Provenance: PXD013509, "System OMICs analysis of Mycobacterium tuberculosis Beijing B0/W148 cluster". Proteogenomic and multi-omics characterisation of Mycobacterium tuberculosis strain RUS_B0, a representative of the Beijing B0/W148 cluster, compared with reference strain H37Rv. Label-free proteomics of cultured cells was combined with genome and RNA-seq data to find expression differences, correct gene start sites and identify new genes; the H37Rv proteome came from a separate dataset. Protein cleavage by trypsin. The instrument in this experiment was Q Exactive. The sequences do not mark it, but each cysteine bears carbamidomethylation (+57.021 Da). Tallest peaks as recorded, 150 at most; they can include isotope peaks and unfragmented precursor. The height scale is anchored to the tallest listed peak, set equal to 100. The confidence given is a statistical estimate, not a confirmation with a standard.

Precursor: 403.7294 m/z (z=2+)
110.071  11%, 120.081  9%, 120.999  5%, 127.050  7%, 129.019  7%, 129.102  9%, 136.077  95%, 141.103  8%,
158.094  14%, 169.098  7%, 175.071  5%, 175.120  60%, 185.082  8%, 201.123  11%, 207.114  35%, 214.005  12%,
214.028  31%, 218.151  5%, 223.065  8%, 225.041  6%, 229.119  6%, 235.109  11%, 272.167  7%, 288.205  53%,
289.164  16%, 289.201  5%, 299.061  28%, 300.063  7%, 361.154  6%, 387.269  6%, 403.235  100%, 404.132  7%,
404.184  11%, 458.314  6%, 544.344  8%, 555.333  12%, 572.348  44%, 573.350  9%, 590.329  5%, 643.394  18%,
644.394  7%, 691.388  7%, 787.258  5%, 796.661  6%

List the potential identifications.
{"YANALVR": "99%"}

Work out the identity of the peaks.
136.077: Imm-Y, 158.094: y1-NH3, 175.120: y1, 207.114: a2, 235.109: b2, 387.269: y3, 458.314: y4, 555.333: y5-NH3, 572.348: y5, 573.350: y5 M+1, 643.394: y6, 644.394: y6 M+1

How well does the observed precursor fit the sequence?
The computed m/z is 403.7296; the error is therefore -0.5 ppm.